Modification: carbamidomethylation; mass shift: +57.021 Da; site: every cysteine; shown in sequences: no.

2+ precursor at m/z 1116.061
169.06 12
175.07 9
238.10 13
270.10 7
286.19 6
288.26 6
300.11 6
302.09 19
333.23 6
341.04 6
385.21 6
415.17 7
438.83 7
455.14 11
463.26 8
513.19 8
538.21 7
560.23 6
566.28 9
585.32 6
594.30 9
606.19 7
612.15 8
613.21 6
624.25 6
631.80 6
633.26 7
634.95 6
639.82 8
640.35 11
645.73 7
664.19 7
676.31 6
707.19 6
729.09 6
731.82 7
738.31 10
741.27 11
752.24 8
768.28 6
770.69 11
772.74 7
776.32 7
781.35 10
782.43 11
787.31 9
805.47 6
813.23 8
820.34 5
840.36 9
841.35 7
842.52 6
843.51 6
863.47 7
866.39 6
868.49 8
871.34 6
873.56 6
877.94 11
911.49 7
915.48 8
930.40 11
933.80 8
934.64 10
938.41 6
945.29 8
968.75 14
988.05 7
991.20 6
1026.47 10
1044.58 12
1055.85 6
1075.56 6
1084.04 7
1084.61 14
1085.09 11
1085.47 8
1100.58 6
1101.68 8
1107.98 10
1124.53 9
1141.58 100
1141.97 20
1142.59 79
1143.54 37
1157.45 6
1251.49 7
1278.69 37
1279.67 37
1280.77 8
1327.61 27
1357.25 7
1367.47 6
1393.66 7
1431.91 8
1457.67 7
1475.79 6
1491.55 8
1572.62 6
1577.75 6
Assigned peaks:
mz,ion
1141.58,y10+
1278.69,y11+
302.09,b3+
169.06,b2-H2O+
1044.58,y9+
930.40,y8+
1107.98,p-NH3++
1026.47,y9-H2O+
840.36,b7+
594.30,b10++
175.07,y1+
1124.53,y10-NH3+
639.82,y11++
415.17,b4+
270.10,y2-H2O+
288.26,y2+
843.51,y7+
560.23,b5-H2O+
Assignment: VSDLYDM(ox)IHPNSLNNLTIR
ID confidence: 0.99
Mods: oxidation on M7 | Explained intensity: 27% | Protein's organism: Trichodesmium erythraeum | Order not shown by the fragments: V1-D3, Y5-M7, L13-T17

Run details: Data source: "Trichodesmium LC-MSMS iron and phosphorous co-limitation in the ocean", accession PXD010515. The analysed material came from Trichodesmium erythraeum IMS101. Sample conditions: strain: IMS101. Digestion was done with trypsin. The experiment used Orbitrap Fusion as its mass spectrometer. MS2 resolution: low (0.5 m/z tolerance).